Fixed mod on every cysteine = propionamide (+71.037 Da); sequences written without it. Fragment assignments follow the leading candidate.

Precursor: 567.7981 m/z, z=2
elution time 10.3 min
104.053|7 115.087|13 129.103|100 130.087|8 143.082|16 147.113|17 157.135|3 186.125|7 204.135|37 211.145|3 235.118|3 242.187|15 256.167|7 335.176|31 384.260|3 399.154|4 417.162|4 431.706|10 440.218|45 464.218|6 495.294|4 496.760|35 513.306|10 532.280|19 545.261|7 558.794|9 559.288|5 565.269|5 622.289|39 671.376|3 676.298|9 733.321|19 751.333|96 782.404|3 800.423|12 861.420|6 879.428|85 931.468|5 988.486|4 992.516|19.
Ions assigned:
147.113,y1 +K
204.135,y2 +G
335.176,y3 +M
464.218,y4 +E
565.269,y5 +T
622.289,y6 +G
751.333,y7 +E
879.428,y8 +K
440.218,y8++
992.516,y9 +I
496.760,y9++
532.280,y10++ +A
143.082,b2 +AA
256.167,b3 +I
384.260,b4 +K
513.306,b5 +E
671.376,b7 +GT
800.423,b8 +E
931.468,b9 +M
988.486,b10 +G
129.103,y1-H2O
130.087,y1-NH3
186.125,y2-H2O
733.321,y7-H2O
861.420,y8-H2O
431.706,y8-NH3++
495.294,b5-H2O
782.404,b8-H2O
115.087,a2
558.794,parent-H2O++
559.288,parent-NH3++
242.187,internal IK
417.162,internal EGTE
104.053,imm. M
Leading candidate: AAIKEGTEMGK
Estimated confidence: secure
Other contenders: nothing close
Error: +5.8 ppm
Matched intensity: 96%
Cleavages seen: 10 of 10
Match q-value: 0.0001
Order not shown by the fragments: none

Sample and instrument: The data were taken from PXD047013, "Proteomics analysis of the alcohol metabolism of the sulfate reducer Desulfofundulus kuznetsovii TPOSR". Organism of origin: Desulfofundulus sp. TPOSR. Recorded for this sample: strain: TPOSR (DSM 110707); genome: GCF_011393055.1; material: cells; treatment: lactate (20 mM) as electron donor; time: mid-exponential phase. Protease: trypsin. Acquired on Orbitrap Exploris 480 with HCD.